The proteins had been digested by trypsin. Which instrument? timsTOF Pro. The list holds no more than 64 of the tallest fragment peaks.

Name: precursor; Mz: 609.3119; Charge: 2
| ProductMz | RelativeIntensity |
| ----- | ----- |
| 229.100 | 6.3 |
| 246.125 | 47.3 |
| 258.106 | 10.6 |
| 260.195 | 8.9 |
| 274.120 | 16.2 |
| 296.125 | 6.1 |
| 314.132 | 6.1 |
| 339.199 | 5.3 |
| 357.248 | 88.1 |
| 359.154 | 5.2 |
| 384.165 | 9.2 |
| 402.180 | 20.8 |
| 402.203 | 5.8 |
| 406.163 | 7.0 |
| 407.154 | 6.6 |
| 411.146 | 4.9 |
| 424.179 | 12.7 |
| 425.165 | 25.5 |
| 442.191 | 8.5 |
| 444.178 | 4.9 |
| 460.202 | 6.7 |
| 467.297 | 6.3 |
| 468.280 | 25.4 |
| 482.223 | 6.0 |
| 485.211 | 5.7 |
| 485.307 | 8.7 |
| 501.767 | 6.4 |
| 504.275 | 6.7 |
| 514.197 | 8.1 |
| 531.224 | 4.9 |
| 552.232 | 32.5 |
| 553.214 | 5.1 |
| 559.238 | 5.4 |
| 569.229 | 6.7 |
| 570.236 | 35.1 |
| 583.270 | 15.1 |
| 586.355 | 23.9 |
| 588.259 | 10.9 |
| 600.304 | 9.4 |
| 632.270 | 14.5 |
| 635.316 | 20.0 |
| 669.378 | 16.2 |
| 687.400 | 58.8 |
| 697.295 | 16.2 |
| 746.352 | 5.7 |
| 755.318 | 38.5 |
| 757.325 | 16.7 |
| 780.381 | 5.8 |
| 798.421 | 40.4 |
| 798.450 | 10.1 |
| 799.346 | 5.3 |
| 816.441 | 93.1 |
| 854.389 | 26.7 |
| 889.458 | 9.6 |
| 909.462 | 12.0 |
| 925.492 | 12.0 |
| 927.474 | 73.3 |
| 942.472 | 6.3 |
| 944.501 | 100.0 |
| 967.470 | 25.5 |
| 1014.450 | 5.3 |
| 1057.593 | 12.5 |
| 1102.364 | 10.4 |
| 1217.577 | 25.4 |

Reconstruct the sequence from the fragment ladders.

The precursor has m/z 609.3119 and charge 2+, which gives a neutral mass of 1216.609 Da.

y ladder as read from the C-terminus, with water plus a proton (19.018) as the base:
y2 260.195: +241.177 = tentatively K + L/I, order unknown
y3 357.248: +97.053 = P
y4 485.307: +128.059 = Q
y5 586.355: +101.048 = T
y6 687.400: +101.045 = T
y7 816.441: +129.041 = E
y8 944.501: +128.060 = Q
y9 1057.593: +113.092 = L/I
Gap between the last y ion and the whole peptide (MH+): 160.02 = C(+57.02)

In the b series, reading runs from the N-terminus and begins at a proton (1.007):
b2 274.120: +273.113 = tentatively C(+57.02) + L/I, or S + W, order unknown
b3 402.180: +128.060 = Q
b4 531.224: +129.044 = E
b5 632.270: +101.046 = T

Sequence with mass gaps: C[+57.0215]LQETTQP<gap 241.177>. Leu and Ile weigh the same, so both are written L.

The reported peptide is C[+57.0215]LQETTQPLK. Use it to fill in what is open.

LK weighs 241.179, for the gap of 241.177.
Calculated mass 1216.612 Da; observed 1216.609 Da.

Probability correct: 99%
Fragment annotation: y2 260.195, y3 357.248, y4 485.307, y5 586.355, y6 687.400, y7 816.441, y8 944.501, y9 1057.593, b2 274.120, b3 402.180, b4 531.224, b5 632.270, y4-H2O 467.297, y4-NH3 468.280, y8-NH3 927.474, b3-H2O 384.165, b4-NH3 514.197, a2 246.125, prec-H2O++ 600.304, internal QE 258.106, internal QPL 339.199, internal QET 359.154, internal QETT 460.202